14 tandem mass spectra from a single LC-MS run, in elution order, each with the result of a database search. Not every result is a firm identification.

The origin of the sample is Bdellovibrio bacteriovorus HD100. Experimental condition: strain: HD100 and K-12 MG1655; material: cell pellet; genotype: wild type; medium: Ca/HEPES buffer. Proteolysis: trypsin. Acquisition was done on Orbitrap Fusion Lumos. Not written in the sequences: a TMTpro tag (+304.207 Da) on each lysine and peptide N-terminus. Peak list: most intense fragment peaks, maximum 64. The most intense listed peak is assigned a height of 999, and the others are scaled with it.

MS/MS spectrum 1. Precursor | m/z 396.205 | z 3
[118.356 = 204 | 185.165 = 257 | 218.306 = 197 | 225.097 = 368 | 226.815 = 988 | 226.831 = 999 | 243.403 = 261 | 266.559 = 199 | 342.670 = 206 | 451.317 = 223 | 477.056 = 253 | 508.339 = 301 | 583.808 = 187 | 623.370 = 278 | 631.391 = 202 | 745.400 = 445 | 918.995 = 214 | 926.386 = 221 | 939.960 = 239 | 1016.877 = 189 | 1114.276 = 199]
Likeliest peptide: not identified

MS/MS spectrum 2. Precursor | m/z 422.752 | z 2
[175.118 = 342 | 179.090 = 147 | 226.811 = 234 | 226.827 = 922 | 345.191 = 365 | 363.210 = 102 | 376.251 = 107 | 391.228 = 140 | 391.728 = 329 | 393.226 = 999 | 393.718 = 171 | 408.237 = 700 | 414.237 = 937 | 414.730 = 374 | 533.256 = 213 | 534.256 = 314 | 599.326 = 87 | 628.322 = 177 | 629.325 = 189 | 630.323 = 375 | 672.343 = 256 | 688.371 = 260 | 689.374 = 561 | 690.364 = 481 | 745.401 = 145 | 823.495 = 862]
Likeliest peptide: unknown

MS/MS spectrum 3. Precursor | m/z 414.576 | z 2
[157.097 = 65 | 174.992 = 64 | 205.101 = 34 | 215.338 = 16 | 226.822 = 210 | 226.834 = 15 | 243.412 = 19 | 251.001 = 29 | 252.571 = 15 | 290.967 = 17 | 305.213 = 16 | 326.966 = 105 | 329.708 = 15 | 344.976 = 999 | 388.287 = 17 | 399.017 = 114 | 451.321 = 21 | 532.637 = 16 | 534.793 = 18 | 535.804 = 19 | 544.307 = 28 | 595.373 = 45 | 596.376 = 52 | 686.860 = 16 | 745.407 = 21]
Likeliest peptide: none found

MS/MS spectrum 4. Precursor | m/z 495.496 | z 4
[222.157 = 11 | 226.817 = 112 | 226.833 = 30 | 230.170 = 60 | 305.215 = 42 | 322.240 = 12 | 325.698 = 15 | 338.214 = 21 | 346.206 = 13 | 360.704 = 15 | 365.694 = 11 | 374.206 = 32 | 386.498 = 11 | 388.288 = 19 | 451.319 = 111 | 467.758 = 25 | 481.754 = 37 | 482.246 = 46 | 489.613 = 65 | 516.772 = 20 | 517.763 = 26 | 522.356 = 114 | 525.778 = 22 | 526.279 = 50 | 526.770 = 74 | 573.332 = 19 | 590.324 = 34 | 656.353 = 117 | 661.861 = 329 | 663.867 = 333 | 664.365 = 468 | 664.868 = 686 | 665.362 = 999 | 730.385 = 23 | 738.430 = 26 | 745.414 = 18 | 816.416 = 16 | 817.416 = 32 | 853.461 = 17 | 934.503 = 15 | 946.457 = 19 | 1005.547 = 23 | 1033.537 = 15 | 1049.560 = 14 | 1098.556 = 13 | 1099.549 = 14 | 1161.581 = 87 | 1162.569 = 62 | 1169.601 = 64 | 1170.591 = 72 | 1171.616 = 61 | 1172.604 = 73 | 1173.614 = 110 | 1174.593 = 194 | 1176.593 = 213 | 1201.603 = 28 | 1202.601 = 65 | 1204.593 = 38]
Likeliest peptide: no reliable match

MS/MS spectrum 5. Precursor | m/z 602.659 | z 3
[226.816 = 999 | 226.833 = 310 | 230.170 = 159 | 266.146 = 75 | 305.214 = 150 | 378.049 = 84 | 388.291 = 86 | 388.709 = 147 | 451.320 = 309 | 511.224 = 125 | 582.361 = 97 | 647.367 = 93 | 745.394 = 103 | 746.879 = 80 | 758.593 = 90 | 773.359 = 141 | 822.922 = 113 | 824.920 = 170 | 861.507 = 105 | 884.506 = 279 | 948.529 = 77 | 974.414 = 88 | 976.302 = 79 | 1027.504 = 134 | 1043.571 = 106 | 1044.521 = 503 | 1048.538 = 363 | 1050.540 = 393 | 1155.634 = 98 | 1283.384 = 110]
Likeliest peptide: not identified

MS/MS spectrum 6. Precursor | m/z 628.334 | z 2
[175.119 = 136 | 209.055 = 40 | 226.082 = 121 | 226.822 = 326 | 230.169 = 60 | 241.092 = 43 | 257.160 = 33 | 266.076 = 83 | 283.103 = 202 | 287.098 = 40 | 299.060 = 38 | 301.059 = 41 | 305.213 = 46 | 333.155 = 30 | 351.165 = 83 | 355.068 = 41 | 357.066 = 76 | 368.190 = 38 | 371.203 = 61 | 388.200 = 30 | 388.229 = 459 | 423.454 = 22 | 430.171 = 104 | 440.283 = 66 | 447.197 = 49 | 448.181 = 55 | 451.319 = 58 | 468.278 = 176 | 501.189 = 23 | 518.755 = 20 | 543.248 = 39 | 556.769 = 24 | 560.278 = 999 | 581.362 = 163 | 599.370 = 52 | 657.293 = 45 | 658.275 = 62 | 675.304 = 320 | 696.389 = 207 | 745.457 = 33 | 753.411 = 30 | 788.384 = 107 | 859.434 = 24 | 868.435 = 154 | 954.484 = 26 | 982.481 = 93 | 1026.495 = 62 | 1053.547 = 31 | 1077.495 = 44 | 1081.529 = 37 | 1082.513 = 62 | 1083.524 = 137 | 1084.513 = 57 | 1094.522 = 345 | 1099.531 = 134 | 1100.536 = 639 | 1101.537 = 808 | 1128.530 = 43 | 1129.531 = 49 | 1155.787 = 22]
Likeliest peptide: no reliable match

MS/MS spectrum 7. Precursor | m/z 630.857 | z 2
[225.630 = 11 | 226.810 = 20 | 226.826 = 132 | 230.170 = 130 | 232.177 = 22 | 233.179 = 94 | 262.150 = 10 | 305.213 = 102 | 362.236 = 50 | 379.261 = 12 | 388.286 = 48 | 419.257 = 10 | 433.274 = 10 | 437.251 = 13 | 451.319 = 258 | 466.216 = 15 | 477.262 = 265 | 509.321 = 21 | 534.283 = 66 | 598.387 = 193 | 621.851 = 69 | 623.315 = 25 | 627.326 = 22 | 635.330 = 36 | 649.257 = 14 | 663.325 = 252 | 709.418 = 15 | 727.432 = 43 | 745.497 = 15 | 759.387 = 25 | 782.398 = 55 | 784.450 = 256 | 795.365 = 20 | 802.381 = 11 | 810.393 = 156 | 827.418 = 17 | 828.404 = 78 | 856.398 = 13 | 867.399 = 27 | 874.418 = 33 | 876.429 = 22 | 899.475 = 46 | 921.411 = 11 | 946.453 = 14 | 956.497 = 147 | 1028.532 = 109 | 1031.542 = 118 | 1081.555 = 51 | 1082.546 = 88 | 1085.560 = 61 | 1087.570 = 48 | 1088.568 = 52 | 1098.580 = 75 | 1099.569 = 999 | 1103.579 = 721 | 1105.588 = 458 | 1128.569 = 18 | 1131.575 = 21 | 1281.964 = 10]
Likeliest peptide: unassigned

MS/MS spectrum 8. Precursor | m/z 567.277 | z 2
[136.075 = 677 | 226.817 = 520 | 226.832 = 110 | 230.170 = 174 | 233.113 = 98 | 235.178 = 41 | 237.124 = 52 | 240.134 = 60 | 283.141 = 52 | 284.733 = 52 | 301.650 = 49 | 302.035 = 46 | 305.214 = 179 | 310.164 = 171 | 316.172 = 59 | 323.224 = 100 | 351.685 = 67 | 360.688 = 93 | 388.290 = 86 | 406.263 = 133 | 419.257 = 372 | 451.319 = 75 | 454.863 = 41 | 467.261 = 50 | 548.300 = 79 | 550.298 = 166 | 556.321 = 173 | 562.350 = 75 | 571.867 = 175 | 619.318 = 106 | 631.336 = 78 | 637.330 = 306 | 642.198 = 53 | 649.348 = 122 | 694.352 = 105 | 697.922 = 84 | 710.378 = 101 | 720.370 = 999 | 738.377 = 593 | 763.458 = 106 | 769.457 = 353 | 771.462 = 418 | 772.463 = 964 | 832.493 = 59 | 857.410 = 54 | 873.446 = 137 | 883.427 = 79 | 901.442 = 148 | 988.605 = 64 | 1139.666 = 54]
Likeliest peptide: no reliable match

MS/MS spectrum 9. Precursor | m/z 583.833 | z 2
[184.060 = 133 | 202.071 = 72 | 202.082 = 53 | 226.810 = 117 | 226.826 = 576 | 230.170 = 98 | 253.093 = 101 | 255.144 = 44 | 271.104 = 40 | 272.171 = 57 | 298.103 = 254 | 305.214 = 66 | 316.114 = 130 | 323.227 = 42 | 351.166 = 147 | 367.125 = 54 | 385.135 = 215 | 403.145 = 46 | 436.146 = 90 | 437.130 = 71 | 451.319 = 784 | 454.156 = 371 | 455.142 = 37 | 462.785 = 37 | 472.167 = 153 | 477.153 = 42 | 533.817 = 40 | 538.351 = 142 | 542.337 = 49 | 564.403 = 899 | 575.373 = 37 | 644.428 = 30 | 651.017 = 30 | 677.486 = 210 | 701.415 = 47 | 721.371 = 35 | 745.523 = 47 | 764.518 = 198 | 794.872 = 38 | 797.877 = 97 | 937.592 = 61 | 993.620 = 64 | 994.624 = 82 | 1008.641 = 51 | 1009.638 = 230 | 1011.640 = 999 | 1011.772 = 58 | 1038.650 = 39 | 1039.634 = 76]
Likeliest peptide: no peptide assigned

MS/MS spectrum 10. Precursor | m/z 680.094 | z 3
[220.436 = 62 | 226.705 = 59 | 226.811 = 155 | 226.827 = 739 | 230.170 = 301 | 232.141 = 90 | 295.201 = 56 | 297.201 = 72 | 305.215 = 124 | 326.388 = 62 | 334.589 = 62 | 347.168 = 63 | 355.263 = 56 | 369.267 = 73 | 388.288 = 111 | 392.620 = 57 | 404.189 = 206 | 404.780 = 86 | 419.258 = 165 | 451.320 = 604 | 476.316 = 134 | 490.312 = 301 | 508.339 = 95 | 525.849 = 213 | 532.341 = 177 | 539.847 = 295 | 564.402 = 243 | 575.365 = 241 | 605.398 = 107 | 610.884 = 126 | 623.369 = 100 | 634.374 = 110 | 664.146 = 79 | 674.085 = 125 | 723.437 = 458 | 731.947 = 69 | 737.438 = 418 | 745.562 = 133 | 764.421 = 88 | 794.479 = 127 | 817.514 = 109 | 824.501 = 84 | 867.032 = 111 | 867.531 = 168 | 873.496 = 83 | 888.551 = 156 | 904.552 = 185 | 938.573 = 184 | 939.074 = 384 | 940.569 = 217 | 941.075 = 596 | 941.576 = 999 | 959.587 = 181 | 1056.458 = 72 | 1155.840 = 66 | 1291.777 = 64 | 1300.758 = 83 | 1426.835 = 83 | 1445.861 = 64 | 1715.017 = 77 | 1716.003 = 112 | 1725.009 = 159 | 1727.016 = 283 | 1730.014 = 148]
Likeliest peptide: none found

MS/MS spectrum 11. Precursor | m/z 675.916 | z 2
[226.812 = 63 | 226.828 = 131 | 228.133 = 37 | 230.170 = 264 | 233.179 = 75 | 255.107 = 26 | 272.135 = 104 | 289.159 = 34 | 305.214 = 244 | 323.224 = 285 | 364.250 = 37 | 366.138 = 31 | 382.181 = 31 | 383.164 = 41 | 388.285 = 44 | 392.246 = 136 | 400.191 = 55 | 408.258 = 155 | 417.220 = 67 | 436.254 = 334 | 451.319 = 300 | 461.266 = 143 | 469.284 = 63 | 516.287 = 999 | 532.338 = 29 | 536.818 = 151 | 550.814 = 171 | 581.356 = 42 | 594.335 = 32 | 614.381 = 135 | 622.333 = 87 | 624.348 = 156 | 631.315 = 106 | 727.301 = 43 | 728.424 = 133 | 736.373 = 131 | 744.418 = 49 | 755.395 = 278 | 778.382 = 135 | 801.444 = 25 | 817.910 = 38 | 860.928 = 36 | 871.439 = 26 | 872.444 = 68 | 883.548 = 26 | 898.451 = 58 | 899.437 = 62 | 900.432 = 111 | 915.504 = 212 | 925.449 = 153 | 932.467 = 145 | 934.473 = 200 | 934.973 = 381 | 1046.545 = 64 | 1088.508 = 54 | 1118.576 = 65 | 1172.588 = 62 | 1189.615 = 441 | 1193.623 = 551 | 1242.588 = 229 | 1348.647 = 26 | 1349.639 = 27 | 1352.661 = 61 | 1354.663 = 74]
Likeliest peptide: unidentified

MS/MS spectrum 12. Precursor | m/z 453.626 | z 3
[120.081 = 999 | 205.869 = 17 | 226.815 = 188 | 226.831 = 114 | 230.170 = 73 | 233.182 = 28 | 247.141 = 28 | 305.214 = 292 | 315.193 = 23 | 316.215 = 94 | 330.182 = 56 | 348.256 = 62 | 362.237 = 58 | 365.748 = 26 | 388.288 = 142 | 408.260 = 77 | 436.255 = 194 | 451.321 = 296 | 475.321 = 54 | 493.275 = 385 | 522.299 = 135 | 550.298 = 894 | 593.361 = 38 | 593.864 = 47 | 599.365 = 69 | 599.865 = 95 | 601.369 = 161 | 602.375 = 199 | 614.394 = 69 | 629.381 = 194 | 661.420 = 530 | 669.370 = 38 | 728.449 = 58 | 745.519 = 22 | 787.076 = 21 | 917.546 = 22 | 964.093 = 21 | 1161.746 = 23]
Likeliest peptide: GIRVPIMIR (confidence 60%); else anything else (confidence 40%)
Annotated peaks: {"629.381": "y5", "315.193": "y5++", "728.449": "y6", "362.237": "b1", "475.321": "b2", "316.215": "b3++", "365.748": "b4++", "614.394": "b3-NH3", "305.214": "whole tag"}

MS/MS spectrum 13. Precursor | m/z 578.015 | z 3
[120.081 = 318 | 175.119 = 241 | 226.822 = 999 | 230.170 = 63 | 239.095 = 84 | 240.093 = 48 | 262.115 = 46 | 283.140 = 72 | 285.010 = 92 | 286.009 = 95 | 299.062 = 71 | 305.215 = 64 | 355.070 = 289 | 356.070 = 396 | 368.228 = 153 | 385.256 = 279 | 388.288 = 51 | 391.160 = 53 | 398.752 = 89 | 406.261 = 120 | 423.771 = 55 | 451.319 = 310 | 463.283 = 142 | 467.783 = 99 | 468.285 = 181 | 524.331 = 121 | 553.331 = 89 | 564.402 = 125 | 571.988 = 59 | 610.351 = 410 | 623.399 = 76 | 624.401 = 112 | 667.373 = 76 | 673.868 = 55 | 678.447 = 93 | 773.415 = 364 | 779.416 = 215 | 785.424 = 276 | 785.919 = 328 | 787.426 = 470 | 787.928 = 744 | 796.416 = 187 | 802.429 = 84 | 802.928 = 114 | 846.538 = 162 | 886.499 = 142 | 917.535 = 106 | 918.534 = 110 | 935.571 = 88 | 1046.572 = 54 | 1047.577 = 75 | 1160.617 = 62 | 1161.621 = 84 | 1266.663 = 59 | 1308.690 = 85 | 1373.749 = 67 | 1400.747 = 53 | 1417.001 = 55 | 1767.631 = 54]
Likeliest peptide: ASFYINAIPK (confidence 60%); else anything else (confidence 40%)
Annotated peaks: {"451.319": "y1", "846.538": "y5", "423.771": "y5++", "463.283": "b2", "610.351": "b3", "773.415": "b4", "886.499": "b5", "553.331": "y7-NH3++", "120.081": "Imm-F", "305.215": "whole tag"}

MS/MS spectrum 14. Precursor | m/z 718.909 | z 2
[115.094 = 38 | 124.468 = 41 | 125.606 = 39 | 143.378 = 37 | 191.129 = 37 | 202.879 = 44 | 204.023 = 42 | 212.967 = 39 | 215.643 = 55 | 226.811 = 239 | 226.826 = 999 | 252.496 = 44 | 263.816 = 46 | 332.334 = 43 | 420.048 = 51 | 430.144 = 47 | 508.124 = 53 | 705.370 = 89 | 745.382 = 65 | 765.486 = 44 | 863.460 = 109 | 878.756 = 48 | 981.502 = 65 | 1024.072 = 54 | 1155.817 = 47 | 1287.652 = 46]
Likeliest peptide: unknown